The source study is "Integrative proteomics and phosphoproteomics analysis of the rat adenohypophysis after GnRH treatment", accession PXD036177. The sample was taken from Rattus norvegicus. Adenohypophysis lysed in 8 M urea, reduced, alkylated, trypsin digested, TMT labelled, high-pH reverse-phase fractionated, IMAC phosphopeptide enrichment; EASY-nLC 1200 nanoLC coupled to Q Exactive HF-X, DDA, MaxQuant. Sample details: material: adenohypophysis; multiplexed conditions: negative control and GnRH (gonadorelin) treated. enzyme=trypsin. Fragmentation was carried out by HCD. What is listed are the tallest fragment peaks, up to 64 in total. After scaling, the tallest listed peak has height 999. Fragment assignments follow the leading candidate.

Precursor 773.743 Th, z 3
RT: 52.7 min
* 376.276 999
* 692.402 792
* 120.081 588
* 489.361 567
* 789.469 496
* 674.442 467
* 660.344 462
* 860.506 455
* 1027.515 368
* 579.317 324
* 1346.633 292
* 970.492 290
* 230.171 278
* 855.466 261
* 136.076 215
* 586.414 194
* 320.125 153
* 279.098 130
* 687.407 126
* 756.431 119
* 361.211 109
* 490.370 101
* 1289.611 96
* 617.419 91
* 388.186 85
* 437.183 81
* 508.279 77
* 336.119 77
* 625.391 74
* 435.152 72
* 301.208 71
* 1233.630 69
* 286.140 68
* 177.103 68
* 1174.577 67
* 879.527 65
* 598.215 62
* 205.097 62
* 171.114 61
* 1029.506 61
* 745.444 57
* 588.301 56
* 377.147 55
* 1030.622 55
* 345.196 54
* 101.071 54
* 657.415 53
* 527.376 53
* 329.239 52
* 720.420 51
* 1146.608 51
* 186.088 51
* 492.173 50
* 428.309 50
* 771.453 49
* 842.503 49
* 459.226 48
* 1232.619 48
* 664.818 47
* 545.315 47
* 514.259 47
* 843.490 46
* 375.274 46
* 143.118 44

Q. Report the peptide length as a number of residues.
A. Its length is 17 residues.

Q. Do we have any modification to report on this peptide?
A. Yes - a TMT 6/10/11-plex tag on the N-terminus, deamidation on N13 and a TMT 6/10/11-plex tag on K17.

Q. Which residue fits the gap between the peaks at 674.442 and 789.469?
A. A difference of 115.027 is observed; it matches asparagine (N) with deamidation, residue mass 115.027.

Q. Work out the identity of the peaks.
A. 376.28 = y1 | 692.40 = b4 | 120.08 = imm. F | 489.36 = y2 | 789.47 = y5 | 674.44 = y4 | 860.51 = y6 | 1027.52 = b7 | 579.32 = b3 | 1346.63 = b10 | 970.49 = b6 | 230.17 = whole tag | 855.47 = b5 | 136.08 = imm. Y | 320.13 = internal DGF | 279.10 = internal YD | 361.21 = b1 | 1289.61 = b9 | 617.42 = y3 | 508.28 = b2 | 336.12 = internal YDG | 435.15 = internal DGFD | 286.14 = internal DGL | 177.10 = internal GF-CO | 1174.58 = b8 | 205.10 = internal GF | 171.11 = internal GL | 377.15 = internal GFDG | 101.07 = imm. Q | 657.42 = y4-NH3 | 186.09 = internal GQ | 143.12 = internal GL-CO

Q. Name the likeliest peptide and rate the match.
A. [+229.1629]-MFAIYDGFDGLAN[+0.9840]GQIK[+229.1629]
Confidence in the match: 0.99

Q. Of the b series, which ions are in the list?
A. b1, b2, b3, b4, b5, b6, b7, b8, b9 and b10.

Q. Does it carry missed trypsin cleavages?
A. Missed cleavages: none.

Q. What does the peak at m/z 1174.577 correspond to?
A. The ion observed at m/z 1174.577 is b8. It represents the first 8 residues (MFAIYDGF), charge 1+.